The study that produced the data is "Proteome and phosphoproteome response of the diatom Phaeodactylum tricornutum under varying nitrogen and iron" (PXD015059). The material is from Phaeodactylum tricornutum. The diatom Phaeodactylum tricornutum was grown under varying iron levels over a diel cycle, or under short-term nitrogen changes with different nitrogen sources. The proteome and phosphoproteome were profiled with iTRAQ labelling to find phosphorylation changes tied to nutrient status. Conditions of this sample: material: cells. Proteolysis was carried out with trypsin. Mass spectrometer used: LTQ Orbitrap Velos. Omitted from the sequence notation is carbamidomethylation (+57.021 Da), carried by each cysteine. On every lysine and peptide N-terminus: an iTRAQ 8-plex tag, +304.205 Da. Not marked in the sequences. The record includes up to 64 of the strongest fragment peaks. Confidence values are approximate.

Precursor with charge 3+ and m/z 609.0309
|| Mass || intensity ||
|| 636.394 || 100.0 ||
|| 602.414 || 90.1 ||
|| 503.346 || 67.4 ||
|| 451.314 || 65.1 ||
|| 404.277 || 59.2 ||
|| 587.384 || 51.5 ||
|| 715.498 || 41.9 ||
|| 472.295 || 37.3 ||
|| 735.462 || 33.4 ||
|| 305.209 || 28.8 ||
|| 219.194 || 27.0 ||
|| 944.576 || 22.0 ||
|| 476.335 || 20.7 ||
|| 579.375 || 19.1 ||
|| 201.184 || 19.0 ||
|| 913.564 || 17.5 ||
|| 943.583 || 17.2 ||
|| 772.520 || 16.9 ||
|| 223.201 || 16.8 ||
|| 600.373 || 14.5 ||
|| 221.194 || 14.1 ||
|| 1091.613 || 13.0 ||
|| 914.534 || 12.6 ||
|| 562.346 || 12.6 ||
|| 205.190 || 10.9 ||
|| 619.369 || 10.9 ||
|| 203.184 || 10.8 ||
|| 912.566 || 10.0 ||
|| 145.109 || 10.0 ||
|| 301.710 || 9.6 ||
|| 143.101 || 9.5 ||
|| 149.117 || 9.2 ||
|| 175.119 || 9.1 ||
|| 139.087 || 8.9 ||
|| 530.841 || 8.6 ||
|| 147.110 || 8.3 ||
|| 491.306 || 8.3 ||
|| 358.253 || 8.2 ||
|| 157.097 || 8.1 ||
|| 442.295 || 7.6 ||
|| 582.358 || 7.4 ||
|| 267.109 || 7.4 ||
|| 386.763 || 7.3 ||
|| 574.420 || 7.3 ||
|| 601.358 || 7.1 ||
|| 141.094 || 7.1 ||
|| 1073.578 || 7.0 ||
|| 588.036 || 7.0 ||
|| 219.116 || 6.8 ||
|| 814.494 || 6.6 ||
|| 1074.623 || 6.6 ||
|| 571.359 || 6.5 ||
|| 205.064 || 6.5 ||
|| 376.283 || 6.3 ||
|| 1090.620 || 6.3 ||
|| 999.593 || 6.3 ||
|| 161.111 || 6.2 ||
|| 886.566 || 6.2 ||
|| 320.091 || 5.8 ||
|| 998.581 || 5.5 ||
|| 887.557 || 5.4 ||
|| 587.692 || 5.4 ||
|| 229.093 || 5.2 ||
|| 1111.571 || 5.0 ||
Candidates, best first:
1. VVVIGNGM(ox)VGQK: confident
Precursor mass error: -2.4 ppm | Explained intensity: 55% | Bond coverage: 11 of 11 | Protein's organism: Phaeodactylum tricornutum | Measured neutral mass: 1824.071 Da | Order not shown by the fragments: none
Explained peaks:
y1 451.31
y2 579.38
y3 636.39
y4 735.46
b1 404.28
b2 503.35
b3 602.41
b4 715.50
b5 772.52
b6 886.57
b7 943.58
b8 1090.62
y2-NH3 562.35
y3-NH3 619.37
a1 376.28
a3 574.42
parent-CH4SO+++ 587.69
internal VG 157.10
internal GM(ox) 205.06
internal GNG 229.09
whole tag 305.21